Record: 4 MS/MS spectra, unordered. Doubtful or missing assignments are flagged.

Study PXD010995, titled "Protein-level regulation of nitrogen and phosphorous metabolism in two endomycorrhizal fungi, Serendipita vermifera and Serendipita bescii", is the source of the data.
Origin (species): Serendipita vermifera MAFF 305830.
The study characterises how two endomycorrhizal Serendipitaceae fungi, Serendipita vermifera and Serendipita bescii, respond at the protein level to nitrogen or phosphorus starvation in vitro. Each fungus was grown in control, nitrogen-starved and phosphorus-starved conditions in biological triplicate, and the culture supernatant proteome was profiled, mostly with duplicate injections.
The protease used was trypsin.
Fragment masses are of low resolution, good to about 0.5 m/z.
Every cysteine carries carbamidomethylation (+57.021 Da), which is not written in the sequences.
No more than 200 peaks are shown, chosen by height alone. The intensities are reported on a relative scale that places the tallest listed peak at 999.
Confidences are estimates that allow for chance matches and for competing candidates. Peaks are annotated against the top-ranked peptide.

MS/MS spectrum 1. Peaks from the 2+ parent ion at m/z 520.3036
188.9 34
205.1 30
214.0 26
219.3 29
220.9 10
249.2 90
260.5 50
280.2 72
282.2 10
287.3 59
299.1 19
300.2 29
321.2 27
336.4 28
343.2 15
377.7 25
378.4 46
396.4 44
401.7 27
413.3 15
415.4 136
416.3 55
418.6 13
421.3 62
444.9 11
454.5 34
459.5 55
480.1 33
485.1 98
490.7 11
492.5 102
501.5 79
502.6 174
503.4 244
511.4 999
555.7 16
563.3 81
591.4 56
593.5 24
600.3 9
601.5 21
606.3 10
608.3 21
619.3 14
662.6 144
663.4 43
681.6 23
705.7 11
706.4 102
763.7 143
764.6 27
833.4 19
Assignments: 421.3 y3+ +VFR | 492.5 y4+ +A | 563.3 y5+ +A | 662.6 y6+ +V | 763.7 y7+ +T | 378.4 b3+ +YLT | 459.5 b4-H2O+ | 601.5 b6-H2O+ | 249.2 a2+ | 511.4 precursor-H2O++ | 663.4 y6+ 13C | 764.6 y7+ 13C
Proposed peptide: YLTVAAVFR
Chance of being right: 70%

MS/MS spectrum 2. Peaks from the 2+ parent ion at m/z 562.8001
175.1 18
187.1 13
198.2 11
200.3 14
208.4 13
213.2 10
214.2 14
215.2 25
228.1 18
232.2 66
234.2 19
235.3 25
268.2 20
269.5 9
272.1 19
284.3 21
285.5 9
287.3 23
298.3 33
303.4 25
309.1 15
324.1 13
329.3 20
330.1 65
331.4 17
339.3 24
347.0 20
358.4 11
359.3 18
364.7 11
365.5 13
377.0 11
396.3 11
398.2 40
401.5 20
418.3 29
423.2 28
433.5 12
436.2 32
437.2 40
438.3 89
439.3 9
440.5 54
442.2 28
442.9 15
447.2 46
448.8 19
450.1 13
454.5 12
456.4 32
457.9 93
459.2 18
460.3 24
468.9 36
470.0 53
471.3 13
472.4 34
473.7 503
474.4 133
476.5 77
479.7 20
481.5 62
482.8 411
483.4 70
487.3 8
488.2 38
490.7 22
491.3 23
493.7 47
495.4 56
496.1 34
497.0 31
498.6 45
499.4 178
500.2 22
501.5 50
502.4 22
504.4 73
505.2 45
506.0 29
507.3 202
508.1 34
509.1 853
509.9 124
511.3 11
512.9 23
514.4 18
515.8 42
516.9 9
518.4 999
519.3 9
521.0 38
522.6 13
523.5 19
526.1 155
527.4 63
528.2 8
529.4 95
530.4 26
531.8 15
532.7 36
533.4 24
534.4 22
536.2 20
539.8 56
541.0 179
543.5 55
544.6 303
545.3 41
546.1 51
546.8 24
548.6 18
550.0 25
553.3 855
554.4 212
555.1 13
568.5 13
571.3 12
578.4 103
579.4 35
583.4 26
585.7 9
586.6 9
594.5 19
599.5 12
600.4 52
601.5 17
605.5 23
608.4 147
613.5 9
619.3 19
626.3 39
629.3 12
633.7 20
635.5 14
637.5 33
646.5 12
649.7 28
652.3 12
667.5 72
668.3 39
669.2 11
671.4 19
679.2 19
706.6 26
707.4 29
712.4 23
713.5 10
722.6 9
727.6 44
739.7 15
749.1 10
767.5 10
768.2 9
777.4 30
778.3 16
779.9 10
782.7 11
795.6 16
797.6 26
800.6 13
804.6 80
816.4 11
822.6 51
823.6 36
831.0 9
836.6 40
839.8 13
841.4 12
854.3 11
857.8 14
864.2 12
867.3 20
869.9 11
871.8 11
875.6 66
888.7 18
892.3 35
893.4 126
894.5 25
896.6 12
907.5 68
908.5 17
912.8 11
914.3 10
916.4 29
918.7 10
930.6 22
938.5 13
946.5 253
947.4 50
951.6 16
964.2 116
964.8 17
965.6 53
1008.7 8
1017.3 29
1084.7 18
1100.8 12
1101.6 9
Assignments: 232.2 y3+ +AAA | 499.4 y6+ +PVA | 667.5 y8+ +PA | 330.1 b3+ +EEA | 626.3 b6+ +KPA | 893.4 b9+ +PVA | 482.8 b10++ +A | 518.4 b11++ +A | 608.4 b6-H2O+ | 438.3 b9-H2O++ | 946.5 b10-H2O+ | 553.3 precursor-H2O++ | 668.3 y8+ 13C | 894.5 b9+ 13C
Proposed peptide: EEAKPAPVAAAA
Chance of being right: 85%
Protein match: Uncharacterized protein (M408DRAFT_332069, A0A0C2WC24); Position in protein: 231-242; Protein's organism: Serendipita vermifera

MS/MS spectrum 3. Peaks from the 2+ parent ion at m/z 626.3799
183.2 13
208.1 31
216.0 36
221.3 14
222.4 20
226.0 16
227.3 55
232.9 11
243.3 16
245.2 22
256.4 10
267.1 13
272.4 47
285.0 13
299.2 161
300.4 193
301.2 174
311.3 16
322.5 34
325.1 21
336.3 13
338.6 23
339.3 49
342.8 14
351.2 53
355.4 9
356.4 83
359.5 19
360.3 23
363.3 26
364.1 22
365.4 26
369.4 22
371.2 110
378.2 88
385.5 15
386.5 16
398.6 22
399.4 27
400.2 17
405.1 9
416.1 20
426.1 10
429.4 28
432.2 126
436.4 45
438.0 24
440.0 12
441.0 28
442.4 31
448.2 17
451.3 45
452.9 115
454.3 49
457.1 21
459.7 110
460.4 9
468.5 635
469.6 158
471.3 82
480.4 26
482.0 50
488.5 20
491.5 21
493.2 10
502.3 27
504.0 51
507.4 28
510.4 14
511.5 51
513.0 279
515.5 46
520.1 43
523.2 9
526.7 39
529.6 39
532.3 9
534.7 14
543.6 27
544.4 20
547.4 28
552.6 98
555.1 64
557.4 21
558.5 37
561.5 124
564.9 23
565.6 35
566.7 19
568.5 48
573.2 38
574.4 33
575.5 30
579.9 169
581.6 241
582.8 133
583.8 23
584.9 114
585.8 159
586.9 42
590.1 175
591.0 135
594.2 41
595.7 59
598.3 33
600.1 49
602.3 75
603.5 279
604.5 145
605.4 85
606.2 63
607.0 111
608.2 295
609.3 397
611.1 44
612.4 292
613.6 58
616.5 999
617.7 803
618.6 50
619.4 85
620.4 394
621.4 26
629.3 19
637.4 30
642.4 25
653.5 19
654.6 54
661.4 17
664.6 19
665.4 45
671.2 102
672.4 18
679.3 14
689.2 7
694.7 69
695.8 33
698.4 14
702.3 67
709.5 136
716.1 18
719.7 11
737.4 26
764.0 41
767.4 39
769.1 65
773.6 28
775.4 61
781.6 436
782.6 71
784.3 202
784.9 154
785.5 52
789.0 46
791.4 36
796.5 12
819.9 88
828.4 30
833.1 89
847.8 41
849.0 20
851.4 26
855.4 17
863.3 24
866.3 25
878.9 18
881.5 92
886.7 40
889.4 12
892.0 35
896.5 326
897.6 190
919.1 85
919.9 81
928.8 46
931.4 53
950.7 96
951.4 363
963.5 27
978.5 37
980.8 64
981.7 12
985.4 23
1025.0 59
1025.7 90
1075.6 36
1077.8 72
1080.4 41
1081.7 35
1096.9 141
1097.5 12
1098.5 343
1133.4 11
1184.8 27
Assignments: 272.4 y2+ +PR | 371.2 y3+ +V | 468.5 y4+ +P | 581.6 y5+ +L | 694.7 y6+ +L | 781.6 y7+ +S | 896.5 y8+ +D | 513.0 y9++ +K | 356.4 b3+ +INK | 471.3 b4+ +D | 558.5 b5+ +S | 881.5 b8+ +LLP | 980.8 b9+ +V | 1077.8 b10+ +P | 339.3 b3-NH3+ | 454.3 b4-NH3+ | 469.6 y4+ 13C | 695.8 y6+ 13C | 782.6 y7+ 13C | 897.6 y8+ 13C | 981.7 b9+ 13C
Proposed peptide: INKDSLLPVPR
Chance of being right: 98%
Protein match: UTP--glucose-1-phosphate uridylyltransferase (M408DRAFT_9163, A0A0C3ASZ1); Position in protein: 100-110; Protein's organism: Serendipita vermifera

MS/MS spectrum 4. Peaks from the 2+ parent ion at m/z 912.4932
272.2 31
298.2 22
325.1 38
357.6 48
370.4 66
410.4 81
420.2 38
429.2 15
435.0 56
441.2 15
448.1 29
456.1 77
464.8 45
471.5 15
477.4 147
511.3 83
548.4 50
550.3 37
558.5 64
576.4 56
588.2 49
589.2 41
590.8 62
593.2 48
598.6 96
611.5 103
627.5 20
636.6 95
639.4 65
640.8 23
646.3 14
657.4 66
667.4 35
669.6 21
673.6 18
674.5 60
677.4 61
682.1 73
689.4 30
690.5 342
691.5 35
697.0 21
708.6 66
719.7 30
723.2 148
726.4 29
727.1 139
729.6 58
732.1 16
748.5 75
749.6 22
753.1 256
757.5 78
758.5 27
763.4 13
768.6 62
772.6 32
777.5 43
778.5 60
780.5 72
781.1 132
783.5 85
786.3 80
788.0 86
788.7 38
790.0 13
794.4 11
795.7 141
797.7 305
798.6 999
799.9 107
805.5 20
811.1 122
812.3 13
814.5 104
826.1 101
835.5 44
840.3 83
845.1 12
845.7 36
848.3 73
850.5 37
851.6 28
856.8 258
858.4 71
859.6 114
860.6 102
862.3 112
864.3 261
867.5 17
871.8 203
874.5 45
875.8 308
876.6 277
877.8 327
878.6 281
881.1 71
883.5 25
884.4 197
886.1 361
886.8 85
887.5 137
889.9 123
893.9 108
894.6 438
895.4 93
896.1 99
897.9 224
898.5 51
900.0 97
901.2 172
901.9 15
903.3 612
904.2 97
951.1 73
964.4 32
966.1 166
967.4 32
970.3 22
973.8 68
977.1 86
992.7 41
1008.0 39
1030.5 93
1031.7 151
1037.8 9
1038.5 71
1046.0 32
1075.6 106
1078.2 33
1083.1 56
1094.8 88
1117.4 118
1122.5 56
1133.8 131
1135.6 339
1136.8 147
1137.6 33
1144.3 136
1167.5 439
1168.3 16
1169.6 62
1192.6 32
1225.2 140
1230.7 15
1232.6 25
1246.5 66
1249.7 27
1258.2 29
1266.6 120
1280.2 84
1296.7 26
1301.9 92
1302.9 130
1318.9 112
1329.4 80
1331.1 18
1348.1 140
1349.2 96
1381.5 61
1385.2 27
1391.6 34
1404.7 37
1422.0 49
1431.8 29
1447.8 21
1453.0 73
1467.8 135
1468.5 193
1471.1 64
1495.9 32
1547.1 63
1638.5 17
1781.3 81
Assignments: 420.2 y4+ | 477.4 y5+ +G | 576.4 y6+ +V | 689.4 y7+ +L | 1030.5 y10+ +EIV | 1167.5 y11+ +H | 1266.6 y12+ +V | 690.5 y13++ +N | 1467.8 y14+ +S | 798.6 y15++ +K | 657.4 b6+ | 794.4 b7+ +H | 1135.6 b10+ +EIV | 1404.7 b13+ +LVG | 883.5 y9-H2O+ | 639.4 b6-H2O+ | 1117.4 b10-H2O+ | 903.3 precursor-H2O++ | 1136.8 b10+ 13C | 1168.3 y11+ 13C
Proposed peptide: IDKSNVHEIVLVGGSTR
Chance of being right: 90%
Protein match: Transcriptional coregulator SSA1 (M408DRAFT_14736, A0A0C2X286); Position in protein: 324-340; Protein's organism: Serendipita vermifera